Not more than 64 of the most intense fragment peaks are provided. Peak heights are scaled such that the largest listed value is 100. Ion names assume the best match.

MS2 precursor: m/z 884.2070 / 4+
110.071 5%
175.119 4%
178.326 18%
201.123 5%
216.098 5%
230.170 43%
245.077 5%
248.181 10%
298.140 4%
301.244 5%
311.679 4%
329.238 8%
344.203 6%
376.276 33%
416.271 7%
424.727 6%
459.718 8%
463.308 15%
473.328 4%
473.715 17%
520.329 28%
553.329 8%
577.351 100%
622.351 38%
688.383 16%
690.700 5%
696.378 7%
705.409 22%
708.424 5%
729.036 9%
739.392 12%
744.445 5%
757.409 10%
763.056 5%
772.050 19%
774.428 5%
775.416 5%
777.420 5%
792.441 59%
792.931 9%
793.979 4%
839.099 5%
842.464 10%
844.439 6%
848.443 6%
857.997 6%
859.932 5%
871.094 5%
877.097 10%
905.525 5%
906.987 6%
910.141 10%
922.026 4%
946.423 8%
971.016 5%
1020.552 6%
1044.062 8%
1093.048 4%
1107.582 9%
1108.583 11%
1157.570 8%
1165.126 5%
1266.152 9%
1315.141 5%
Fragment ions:
y1 +K(tmt): 376.276
y2 +S: 463.308
y3 +G: 520.329
y4 +G: 577.351
y5 +Q: 705.409
y6 +S: 792.441
y7 +I: 905.525
y8 +D: 1020.552
y9 +S: 1107.582
b1 +(tmt)-V: 329.238
b2 +S: 416.271
b3 +H: 553.329
b6 +S(ph)PE: 946.423
b6++: 473.715
b9++ +PLK(tmt): 757.409
b10++ +A: 792.931
b11++ +V: 842.464
b12++ +E: 906.987
b13++ +Q: 971.016
b14+++ +E: 690.700
b15++ +D: 1093.048
b15+++: 729.036
b16++ +E: 1157.570
b16+++: 772.050
b19++ +LSD: 1315.141
b19+++: 877.097
y5-NH3: 688.383
y5-H2O++: 344.203
y6-H2O: 774.428
y6-NH3: 775.416
b4-H3PO4: 622.351
b4-H3PO4++: 311.679
b6-H3PO4: 848.443
b6-H3PO4++: 424.727
b9-H3PO4++: 708.424
b12-H3PO4++: 857.997
b13-H3PO4++: 922.026
b15-H3PO4++: 1044.062
b16-H3PO4++: 1108.583
b17-H3PO4++: 1165.126
b19-H3PO4++: 1266.152
a1: 301.244
internal-LS: 201.123
internal-SQ: 216.098
internal-ED: 245.077
Imm-H: 110.071
whole tag: 230.170
Best candidate: (tmt)-VSHS(ph)PEPLK(tmt)AVEQEDELSDISQGGSK(tmt)
P(correct): 0.99
Mods: a TMT 6/10/11-plex tag on the N-terminus, phosphorylation on S4, a TMT 6/10/11-plex tag on K9 and a TMT 6/10/11-plex tag on K26 | Chemical formula: C140[13C]12H249N35[15N]3O55P | Mass error: +2.3 ppm | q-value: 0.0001 | Protein's organism: Mus musculus | Precursor neutral mass: 3532.799 Da | Order not shown by the fragments: S4-E6, P7-K9

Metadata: Sample from Mus musculus. Experimental condition: strain: C57BL/6J; material: quadriceps muscle; extract: TiO2 phosphopeptide enrichment (acetyl-lysine flow-through); sex: male; mixed groups: young, aged, aged + Corylin, pooled reference. Peptides were produced with trypsin as the protease. The instrument in this experiment was Orbitrap Fusion Lumos.